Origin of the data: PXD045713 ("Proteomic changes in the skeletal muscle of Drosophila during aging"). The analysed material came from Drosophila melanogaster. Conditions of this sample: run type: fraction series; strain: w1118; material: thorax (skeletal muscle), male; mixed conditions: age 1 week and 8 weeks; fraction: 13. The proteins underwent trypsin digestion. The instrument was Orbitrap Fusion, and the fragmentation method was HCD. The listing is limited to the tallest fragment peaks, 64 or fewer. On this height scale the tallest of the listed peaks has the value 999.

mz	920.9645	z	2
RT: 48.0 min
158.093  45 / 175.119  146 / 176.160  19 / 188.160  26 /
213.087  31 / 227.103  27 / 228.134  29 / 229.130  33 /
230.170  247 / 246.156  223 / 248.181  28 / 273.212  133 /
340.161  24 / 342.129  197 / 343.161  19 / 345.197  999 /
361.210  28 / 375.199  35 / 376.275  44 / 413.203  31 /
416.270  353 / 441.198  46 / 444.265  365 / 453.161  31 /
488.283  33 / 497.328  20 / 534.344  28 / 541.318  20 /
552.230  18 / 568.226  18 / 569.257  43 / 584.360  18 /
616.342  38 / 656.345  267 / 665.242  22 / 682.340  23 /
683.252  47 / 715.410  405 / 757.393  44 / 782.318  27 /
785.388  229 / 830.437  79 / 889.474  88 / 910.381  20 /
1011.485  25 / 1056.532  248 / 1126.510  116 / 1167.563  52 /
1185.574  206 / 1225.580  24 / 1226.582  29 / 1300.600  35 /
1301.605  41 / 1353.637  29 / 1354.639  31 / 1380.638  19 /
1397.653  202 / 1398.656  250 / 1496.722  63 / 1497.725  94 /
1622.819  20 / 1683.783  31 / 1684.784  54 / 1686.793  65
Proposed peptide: (+229.16)-DVPDEPEDVQIEAR
Probability correct: 0.99
Lower-ranked matches: -
Mods: a TMT 6/10/11-plex tag on the N-terminus; Molecular formula: C75[13C]4H126N19[15N]O30; Explained intensity: 88%; Organism: Drosophila melanogaster; Neutral mass: 1839.914 Da; Order taken from the database: P6-E7
Annotated peaks: {"b1": 345.197, "y6": 715.410, "b2": 444.265, "a2": 416.270, "b4": 656.345, "y12 M+1": 1398.656, "y9": 1056.532, "tag ion": 230.170, "b5": 785.388, "y2": 246.156, "y10": 1185.574, "y12": 1397.653, "int PDE": 342.129, "y1": 175.119, "b8": 1126.510, "y13 M+1": 1497.725, "y7": 830.437, "y13": 1496.722, "y10-H2O": 1167.563, "int PDEPED": 683.252, "int VPDE": 441.198, "y1-NH3": 158.093, "a5": 757.393, "int PEDVQ": 569.257, "y11 M+1": 1301.605, "y5": 616.342, "y3": 375.199, "y11": 1300.600, "y4": 488.283, "y2-NH3": 229.130, "int PD": 213.087, "b10 M+1": 1354.639, "b9 M+1": 1226.582, "int VQ": 228.134, "b10": 1353.637, "int EP": 227.103, "b7": 1011.485, "b9": 1225.580, "int PEDVQI": 682.340, "b3": 541.318, "int DVQ": 343.161, "y12-NH3": 1380.638, "int PDEPE": 568.226}